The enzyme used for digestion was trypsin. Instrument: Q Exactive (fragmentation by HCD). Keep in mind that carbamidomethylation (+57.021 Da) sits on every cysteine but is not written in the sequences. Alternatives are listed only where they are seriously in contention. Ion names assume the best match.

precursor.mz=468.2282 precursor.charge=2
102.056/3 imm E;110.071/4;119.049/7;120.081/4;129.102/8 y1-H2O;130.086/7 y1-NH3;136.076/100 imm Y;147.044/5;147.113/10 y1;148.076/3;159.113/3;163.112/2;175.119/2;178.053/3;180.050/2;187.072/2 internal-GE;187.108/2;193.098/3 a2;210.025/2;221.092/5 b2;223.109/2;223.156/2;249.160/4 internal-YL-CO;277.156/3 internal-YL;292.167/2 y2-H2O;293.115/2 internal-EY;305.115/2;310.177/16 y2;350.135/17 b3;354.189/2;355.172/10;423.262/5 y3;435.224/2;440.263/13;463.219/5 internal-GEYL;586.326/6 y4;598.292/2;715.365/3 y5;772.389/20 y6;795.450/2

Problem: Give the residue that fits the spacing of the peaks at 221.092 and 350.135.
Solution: The distance between the peaks is 129.043, which fits the residue mass of glutamate (E), 129.043.

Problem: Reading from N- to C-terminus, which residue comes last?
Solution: Lysine [K].

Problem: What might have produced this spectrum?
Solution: YGEYLYK, probability 99%

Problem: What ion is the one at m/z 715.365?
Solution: m/z: 715.365 | Ion: y5 | Description: the last 5 residues (EYLYK), charge 1+